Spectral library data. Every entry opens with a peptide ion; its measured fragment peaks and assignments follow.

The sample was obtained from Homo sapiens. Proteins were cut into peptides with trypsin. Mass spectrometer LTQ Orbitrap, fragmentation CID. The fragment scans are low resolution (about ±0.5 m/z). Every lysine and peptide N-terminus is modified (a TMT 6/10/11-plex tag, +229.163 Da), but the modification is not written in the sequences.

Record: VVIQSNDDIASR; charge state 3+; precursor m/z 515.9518
175.00 1
242.12 2
262.12 5 y2
271.30 2
279.78 1
317.09 1
333.24 16 y3
334.26 2
335.35 21 b4 2+
369.61 3
370.24 2
378.67 5
379.32 2
395.90 3 y7 2+
426.89 5
428.29 7 b2
429.37 2 b2 isotope
430.63 3
435.70 2
439.27 10 y8 2+
445.19 1
446.31 5 y4
471.34 1
484.74 5
493.38 10 b7 2+
494.27 2
494.93 4
498.54 6
503.48 8 y9 2+
504.38 100
505.68 4
507.30 2
510.03 58 precursor-H2O 3+
511.17 2
541.78 26 b8-H2O 2+
544.91 1
550.88 5
558.20 2
559.55 2
561.19 11 y5
562.22 2 y5 isotope
584.72 3
590.04 2
593.49 3
598.66 4
599.37 3
607.46 15 b9 2+
634.06 2
634.95 1
642.97 10 b10 2+
669.40 11 b4
670.55 4 b4 isotope
676.27 10 y6
677.43 4
686.63 4
756.39 2
790.41 5 y7
791.47 2 y7 isotope
860.37 4 y8-NH3
877.36 11 y8
878.46 4 y8 isotope
1100.61 3 b8
ID confidence: almost certain